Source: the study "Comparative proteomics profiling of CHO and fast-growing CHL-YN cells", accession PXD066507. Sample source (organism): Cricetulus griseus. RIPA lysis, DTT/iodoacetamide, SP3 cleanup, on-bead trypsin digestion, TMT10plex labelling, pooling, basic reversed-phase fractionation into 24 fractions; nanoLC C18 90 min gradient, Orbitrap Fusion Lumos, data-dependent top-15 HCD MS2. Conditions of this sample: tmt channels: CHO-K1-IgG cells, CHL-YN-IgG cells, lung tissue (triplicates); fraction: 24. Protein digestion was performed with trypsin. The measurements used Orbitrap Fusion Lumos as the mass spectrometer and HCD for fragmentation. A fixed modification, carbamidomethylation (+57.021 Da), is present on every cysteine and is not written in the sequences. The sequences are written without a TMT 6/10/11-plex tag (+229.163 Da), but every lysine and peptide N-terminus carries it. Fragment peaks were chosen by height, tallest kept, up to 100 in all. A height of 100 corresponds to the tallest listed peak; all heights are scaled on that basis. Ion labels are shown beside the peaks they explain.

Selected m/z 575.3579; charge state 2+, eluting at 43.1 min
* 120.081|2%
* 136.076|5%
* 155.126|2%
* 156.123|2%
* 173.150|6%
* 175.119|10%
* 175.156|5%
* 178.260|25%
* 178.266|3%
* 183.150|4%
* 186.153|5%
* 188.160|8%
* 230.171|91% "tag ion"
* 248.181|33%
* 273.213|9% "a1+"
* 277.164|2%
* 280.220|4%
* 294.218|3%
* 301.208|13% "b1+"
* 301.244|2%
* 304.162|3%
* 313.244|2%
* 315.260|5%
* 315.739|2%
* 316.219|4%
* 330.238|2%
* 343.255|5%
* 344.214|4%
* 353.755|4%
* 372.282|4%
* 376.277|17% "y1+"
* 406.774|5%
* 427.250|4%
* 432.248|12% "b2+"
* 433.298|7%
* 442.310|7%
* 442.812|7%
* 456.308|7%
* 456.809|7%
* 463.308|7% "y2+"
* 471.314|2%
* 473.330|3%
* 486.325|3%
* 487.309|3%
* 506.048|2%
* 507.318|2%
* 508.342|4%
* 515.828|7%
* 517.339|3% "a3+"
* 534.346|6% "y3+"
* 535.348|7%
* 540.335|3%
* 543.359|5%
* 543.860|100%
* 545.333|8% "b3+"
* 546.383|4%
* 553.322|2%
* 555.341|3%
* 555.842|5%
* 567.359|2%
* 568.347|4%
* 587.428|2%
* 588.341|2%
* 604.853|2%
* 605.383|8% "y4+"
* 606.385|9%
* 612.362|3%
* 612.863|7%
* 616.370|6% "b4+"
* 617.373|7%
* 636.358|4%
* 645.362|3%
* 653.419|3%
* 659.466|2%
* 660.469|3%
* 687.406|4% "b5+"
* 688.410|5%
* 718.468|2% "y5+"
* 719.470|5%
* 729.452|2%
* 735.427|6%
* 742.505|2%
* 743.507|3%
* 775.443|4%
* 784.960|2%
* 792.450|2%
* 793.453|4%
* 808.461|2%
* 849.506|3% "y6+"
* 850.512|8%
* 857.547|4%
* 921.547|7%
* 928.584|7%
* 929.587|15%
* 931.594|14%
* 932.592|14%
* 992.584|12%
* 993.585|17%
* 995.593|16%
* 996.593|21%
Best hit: AMLAASK
Posterior probability: 90%
PTMs: only the fixed ones
Mass error: +1.7 ppm
Share of listed intensity explained: 24%
Observed mass: 1148.701 Da